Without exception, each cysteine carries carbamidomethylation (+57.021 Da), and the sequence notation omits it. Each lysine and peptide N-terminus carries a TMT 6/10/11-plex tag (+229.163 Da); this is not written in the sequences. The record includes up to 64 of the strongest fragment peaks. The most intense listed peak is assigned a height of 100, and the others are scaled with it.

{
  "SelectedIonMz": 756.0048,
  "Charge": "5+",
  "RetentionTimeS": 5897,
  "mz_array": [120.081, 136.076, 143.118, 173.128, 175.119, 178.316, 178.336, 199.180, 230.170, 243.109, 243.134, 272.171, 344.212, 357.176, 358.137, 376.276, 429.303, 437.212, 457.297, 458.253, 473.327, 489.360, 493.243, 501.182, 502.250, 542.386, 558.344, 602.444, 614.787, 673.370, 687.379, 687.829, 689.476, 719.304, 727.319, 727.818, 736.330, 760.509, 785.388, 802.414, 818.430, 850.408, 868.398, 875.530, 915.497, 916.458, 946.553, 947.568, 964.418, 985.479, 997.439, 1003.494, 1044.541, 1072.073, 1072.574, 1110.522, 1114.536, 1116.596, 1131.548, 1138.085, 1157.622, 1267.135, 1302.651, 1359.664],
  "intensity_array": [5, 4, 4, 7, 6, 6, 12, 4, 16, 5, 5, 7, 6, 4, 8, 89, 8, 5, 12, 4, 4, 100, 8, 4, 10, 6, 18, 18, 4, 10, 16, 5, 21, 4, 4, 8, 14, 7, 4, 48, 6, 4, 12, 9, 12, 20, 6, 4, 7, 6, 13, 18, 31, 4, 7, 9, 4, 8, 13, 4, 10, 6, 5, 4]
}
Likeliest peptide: NLTEDNSQNQDLIAKMEEQGLADASLLK, probability 99%
Modified residues: only the fixed ones; Cleavages seen: 13 of 27; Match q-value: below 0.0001; Species: Homo sapiens; Neutral mass: 3774.988 Da; Residues whose order the peaks leave open: E4-D5, N9-K15, M16-D23
Fragment ions: 489.360 y2; 376.276 y1; 802.414 b5; 689.476 y4; 916.458 b6; 1003.494 b7; 558.344 b3; 602.444 y3; 230.170 intact tag; 1131.548 b8; 457.297 b2; 429.303 a2; 358.137 NQD internal; 760.509 y5; 1072.574 b15^2 isotope; 985.479 b7-H2O; 344.212 b1; 542.386 IAK internal; 243.109 QN internal; 1072.073 b15^2; 357.176 QDL internal; 785.388 b5-NH3

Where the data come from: Sampled organism(s): Homo sapiens. The sample: material: cultured cells. Proteins were digested with trypsin. How were the spectra acquired? On Orbitrap Fusion Lumos, using HCD.